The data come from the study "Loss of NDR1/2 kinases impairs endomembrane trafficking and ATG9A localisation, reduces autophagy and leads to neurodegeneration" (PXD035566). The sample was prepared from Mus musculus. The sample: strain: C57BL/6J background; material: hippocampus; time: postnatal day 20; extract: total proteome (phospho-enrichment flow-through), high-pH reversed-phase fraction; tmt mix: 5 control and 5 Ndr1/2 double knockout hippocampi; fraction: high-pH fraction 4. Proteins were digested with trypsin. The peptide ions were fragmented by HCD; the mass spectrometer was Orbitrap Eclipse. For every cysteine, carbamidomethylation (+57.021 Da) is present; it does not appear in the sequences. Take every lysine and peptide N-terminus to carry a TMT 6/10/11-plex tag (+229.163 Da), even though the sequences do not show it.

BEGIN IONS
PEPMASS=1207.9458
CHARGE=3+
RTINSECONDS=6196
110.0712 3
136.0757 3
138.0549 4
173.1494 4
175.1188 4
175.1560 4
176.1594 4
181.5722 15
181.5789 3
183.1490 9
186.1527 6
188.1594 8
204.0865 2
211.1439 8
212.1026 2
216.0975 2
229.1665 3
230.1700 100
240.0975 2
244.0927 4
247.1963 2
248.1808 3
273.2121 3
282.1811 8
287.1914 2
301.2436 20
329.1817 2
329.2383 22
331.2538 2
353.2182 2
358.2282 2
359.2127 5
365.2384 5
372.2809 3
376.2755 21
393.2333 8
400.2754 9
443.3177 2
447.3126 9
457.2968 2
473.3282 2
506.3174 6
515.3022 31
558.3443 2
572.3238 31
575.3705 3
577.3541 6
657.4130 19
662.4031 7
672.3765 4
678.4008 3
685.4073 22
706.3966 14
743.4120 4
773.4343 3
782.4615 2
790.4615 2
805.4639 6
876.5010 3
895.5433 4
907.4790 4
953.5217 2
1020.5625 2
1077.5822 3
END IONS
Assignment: VADGLPLAASMQEDEQSGRDLQQYQSQAK
Estimated probability: 90%
Theoretical neutral mass: 3620.8146 Da | Precursor error: +0.3 ppm | Cleavages seen: 13 of 28 | Taxon: Mus musculus | Precursor neutral mass: 3620.816 Da
Assigned peaks: 376.2755 y1 | 447.3126 y2 | 575.3705 y3 | 662.4031 y4 | 790.4615 y5 | 953.5217 y6 | 329.2383 b1 | 400.2754 b2 | 515.3022 b3 | 572.3238 b4 | 685.4073 b5 | 782.4615 b6 | 895.5433 b7 | 558.3443 y3-NH3 | 773.4343 y5-NH3 | 301.2436 a1 | 372.2809 a2 | 657.4130 a5 | 244.0927 int(ADG) | 282.1811 int(PLA) | 353.2182 int(PLAA) | 136.0757 imm. Y | 230.1700 whole tag